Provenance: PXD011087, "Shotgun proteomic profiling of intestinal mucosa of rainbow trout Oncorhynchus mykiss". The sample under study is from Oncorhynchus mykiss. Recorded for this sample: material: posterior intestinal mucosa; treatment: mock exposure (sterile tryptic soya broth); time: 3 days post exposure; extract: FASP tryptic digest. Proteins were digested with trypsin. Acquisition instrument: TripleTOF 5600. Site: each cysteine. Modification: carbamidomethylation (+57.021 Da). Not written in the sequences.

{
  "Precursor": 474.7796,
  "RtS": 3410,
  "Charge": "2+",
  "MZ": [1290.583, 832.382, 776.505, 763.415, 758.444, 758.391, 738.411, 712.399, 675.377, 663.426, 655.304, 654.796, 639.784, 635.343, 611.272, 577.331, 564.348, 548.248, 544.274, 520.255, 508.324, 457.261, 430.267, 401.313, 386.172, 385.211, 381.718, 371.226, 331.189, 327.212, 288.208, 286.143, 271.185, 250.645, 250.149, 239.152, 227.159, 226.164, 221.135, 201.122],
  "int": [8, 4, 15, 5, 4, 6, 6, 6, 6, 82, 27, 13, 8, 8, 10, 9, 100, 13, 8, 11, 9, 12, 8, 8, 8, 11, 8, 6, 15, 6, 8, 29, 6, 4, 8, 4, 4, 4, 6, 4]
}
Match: GDIVYILR
Chance of being right: 65%
Next best: GDIVYIIR (prob. 30%)
Fragment annotation for the first candidate: 286.143: b3; 288.208: y2; 385.211: b4; 564.348: y4; 663.426: y5; 776.505: y6